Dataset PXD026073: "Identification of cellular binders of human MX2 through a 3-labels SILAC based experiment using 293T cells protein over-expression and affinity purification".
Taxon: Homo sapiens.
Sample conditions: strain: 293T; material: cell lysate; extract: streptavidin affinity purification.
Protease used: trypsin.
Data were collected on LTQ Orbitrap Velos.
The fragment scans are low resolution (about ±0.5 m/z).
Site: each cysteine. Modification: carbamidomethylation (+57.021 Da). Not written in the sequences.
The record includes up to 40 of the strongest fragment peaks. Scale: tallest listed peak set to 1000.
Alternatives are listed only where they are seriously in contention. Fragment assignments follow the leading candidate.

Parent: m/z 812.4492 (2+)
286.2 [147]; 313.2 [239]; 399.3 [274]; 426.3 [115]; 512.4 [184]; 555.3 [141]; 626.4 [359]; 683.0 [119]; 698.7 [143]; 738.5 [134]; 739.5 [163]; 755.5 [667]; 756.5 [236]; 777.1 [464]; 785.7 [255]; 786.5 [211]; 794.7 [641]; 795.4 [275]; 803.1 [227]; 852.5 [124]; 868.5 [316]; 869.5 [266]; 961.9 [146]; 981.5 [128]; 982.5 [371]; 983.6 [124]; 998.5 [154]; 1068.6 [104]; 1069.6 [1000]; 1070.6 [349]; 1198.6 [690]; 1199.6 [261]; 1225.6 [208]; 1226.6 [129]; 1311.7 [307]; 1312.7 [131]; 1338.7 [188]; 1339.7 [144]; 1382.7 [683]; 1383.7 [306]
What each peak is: y2 286.2; y3 399.3; y4 512.4; y5 626.4; y6 755.5; y7 868.5; y8 982.5; y9 1069.6; y10 1198.6; y11 1311.7; y12 1382.7; b3 313.2; b4 426.3; b5 555.3; b8 869.5; b9 998.5; b11 1225.6; b12 1338.7; y12-H2O^2 683.0; b8-NH3 852.5; b9-NH3 981.5; y8+i 983.6; y9+i 1070.6; y10+i 1199.6; b11+i 1226.6; y11+i 1312.7; b12+i 1339.7; y12+i 1383.7
Call: IQALESNLENLLTR[Label:13C(6)15N(4)] (firm)
Mods: a heavy SILAC label on R14 | Elemental formula: C63[13C]6H120N16[15N]4O24 | Calculated monoisotopic mass: 1622.8867 Da | Precursor mass error: -1.8 ppm | Intensity explained: 73% | Backbone bonds with an ion: 11 of 13